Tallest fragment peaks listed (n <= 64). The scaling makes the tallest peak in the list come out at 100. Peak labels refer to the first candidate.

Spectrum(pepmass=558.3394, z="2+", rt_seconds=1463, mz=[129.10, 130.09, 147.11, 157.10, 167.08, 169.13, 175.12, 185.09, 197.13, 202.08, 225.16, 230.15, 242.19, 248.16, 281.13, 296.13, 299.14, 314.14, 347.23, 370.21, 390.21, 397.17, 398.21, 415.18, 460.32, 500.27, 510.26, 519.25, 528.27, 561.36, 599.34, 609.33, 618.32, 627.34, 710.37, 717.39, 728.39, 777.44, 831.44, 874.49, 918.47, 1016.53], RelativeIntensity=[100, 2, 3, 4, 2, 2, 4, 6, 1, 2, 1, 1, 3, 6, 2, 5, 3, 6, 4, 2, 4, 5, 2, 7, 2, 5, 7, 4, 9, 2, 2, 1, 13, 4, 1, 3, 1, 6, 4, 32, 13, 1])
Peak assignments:
147.11,y1
248.16,y2
347.23,y3
460.32,y4
561.36,y5
777.44,y7
874.49,y8
242.19,b2
129.10,y1-H2O
130.09,y1-NH3
230.15,y2-H2O
225.16,b2-NH3
296.13,internal-PSE-H2O
314.14,internal-PSE
415.18,internal-PSET
528.27,internal-PSETL
627.34,internal-PSETLV
Possible identities:
1. LKPSETLVTK, 0.99
PTMs: none; Elemental formula: C50H90N12O16; Matched intensity: 67%; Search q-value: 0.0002; Source protein: V-type ATP synthase alpha chain (atpA, A0AA87NS60); Location: 210-219; Precursor neutral mass: 1114.664 Da

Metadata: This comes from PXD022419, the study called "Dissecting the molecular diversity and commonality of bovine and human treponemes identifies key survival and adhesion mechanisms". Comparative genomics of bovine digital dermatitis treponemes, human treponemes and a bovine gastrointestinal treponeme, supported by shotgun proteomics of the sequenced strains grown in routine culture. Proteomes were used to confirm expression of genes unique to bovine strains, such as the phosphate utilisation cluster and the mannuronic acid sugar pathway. Recorded for this sample: material: cell pellet. Enzyme: trypsin. These spectra were measured on Q Exactive.